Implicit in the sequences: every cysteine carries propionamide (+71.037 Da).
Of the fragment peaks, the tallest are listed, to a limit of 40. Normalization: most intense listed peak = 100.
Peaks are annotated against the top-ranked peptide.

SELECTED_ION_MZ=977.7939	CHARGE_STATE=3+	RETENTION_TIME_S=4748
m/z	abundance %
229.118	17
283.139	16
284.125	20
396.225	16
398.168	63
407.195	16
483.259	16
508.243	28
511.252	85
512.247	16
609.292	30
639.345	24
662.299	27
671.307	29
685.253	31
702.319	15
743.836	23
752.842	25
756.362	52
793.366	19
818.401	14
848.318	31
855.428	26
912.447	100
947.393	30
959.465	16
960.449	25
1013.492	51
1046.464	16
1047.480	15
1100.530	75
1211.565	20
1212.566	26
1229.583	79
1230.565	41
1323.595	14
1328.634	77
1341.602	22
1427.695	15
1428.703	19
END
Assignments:
| m/z | ion |
|---|---|
| 912.447 | y8 |
| 511.252 | b5 |
| 1229.583 | y11 |
| 1328.634 | y12 |
| 1100.530 | y10 |
| 398.168 | b4 |
| 756.362 | y6 |
| 1013.492 | y9 |
| 609.292 | y5 |
| 671.307 | b13(2+) |
| 508.243 | y4 |
| 662.299 | b13-H2O(2+) |
| 1212.566 | b12 |
| 855.428 | y7 |
| 752.842 | b14(2+) |
| 639.345 | b6 |
| 743.836 | b14-H2O(2+) |
| 1341.602 | b13 |
| 1211.565 | y11-H2O |
| 284.125 | b3 |
| 1428.703 | y13 13C |
| 793.366 | b15-H2O(2+) |
| 229.118 | int. VE |
| 396.225 | int. PANI |
| 407.195 | y3 |
| 283.139 | int. PAN |
| 483.259 | a5 |
| 1427.695 | y13 |
| 1323.595 | b13-H2O |
First choice: DPANIKW[+15.9949]GDAGAEYVVESTGVFTTMEK [more likely than not]
Precursor neutral mass: 2930.360 Da

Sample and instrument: Material from Bos taurus was analysed. Experimental condition: strain: German Holstein; material: kidney cortex and medulla; medium: total mixed ration, 15% crude protein. Enzymatic digestion was performed using trypsin. Instrument for these spectra: Q Exactive HF.